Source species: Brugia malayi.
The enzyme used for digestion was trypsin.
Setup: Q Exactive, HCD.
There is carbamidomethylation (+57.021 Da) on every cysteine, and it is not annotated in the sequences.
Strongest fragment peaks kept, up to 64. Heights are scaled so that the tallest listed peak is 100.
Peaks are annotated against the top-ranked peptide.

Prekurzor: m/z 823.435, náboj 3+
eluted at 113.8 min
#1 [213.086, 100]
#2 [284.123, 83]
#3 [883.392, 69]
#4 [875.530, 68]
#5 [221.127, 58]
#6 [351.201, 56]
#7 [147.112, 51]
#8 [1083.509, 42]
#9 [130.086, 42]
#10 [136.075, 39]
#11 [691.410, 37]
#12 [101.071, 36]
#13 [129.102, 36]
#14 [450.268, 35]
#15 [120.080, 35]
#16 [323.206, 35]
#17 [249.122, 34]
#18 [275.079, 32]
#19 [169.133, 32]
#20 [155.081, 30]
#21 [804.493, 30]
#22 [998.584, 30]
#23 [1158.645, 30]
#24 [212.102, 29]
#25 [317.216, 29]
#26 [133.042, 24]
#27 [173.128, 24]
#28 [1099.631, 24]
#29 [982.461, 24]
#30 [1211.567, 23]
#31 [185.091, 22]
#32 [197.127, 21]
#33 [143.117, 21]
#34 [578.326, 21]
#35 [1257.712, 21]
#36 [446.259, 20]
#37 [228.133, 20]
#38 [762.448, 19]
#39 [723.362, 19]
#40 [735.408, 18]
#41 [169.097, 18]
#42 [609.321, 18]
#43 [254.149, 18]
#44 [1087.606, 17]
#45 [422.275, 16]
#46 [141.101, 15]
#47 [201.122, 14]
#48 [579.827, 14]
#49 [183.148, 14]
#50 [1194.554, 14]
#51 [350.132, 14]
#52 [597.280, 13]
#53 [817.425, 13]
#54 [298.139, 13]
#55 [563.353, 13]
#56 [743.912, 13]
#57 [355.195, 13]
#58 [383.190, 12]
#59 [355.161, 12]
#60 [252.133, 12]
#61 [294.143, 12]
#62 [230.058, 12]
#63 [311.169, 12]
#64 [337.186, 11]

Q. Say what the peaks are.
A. y1 +K at 147.112, y3 +GI at 317.216, y4 +E at 446.259, y5 +Y at 609.321, y6 +N at 723.362, y7 +C at 883.392, y8 +V at 982.461, y9 +T at 1083.509, y10 +Q at 1211.567, b6 at 563.353, b7 +Q at 691.410, b8 +I at 804.493, b9 +A at 875.530, b11 +PD at 1087.606, b12 +A at 1158.645, b13 +V at 1257.712, y1-H2O at 129.102, y1-NH3 at 130.086, y10-H2O 2+ at 597.280, a2 at 183.148, parent-H2O 3+ at 817.425, PGP internal at 252.133, GPV internal at 254.149, APD internal at 284.123, YEG internal at 350.132, PGPV internal at 351.201, APDA internal at 355.161, PDAV internal at 383.190, PGPVV internal at 450.268, PGPVVQ internal at 578.326, Q immonium at 101.071, C(cam) immonium at 133.042, Y immonium at 136.075

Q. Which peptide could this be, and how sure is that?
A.
1. LPGPVVQIAPDAVQTVCNYEGIK (secure)

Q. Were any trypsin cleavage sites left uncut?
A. No, none.

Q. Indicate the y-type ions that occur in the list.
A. y1, y3, y4, y5, y6, y7, y8, y9 and y10.

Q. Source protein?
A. BMA-NOAH-1, isoform a (bma-noah-1, A0A0K0J6N4), residues 664 to 686.